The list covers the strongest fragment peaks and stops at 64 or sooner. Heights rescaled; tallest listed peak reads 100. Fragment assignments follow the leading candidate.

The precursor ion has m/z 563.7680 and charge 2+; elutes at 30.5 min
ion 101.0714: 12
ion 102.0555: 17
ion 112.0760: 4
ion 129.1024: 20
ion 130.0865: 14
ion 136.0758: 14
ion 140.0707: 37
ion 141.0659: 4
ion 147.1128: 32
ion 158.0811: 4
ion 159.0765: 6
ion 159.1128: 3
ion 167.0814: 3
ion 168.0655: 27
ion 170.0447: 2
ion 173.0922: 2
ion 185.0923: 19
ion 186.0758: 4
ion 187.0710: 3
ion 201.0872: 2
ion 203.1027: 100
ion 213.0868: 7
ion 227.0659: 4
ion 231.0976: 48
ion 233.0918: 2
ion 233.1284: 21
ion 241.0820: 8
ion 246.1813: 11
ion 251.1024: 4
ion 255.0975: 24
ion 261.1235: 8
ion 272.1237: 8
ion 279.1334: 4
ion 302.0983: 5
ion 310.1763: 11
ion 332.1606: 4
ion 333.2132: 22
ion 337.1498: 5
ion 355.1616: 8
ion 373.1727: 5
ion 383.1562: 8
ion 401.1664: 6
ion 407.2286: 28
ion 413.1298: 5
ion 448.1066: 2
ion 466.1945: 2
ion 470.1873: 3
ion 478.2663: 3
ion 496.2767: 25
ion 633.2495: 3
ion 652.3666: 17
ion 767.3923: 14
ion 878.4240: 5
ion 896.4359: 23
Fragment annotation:
y1 147.1128
y2 246.1813
y3 333.2132
y4 496.2767
y6 652.3666
y7 767.3923
y8 896.4359
b2 231.0976
y1-18 129.1024
y1-17 130.0865
y4-18 478.2663
y8-18 878.4240
b2-18 213.0868
a2 203.1027
YS-18 internal 233.0918
YS internal 251.1024
DGV internal 272.1237
EDG internal 302.0983
EDGV internal 401.1664
immonium E 102.0555
immonium Y 136.0758
Suggested sequence: TEEDGVYSVK
Est. probability: 0.99
Runners-up: none
Mods: none
Chemical formula: C48H75N11O20
Calculated monoisotopic mass: 1125.5190 Da
Error: +2.2 ppm
Bonds covered: 7 of 9
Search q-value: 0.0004
Order taken from the database: T1-E2, G5-V6

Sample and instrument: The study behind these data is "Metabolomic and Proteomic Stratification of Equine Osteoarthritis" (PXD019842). The sample was taken from Equus caballus. The sample: material: synovial fluid; extract: ProteoMiner depleted. The protease used was trypsin. The instrument in this experiment was Q Exactive.